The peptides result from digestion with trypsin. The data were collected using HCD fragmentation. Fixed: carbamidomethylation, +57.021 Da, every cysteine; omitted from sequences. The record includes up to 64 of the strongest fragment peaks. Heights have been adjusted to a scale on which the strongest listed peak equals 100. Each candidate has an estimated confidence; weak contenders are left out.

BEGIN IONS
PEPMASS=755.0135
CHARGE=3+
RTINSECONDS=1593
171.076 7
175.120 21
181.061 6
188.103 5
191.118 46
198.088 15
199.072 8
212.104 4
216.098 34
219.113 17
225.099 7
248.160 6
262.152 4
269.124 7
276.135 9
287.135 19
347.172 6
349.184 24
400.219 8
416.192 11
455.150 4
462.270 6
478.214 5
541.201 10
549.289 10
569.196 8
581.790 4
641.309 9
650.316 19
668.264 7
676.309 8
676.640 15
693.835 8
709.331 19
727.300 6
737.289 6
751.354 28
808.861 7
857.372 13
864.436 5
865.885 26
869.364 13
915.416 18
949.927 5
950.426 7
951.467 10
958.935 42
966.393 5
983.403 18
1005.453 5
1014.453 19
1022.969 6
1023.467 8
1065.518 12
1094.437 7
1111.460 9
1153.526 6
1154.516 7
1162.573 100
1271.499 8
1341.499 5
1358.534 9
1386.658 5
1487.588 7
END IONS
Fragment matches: 175.120 y1, 191.118 a2, 212.104 internal-PN, 219.113 b2, 225.099 internal-SH, 276.135 internal-FQ, 347.172 b3, 416.192 b4-H2O, 455.150 internal-DDSH, 581.790 y11++, 641.309 y12-H2O++, 650.316 y6, 693.835 y13++, 751.354 y7, 808.861 y15++, 857.372 y16-NH3++, 864.436 y8, 865.885 y16++, 915.416 y17++, 949.927 y18-H2O++, 950.426 y18-NH3++, 951.467 y9, 958.935 y18++, 1014.453 y19-NH3++, 1022.969 y19++, 1023.467 y19++ M+1, 1065.518 y10, 1162.573 y11, 1386.658 y13
Peptide: AFQSVNDDSHPNSLTTSTADR, 99%
PTMs: none | Error: +1.7 ppm | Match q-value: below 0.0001 | Measured neutral mass: 2262.019 Da | Order not shown by the fragments: A1-F2, S9-H10, T16-D20
Likely interfering peptide: NTAIYSQESCQNCCSISSR [z=3] - 216.098 b2, 262.152 y2, 287.135 b3, 349.184 y3, 400.219 b4, 462.270 y4, 709.331 y6, 869.364 y7, 983.403 y8, 1111.460 y9, 1271.499 y10, 1358.534 y11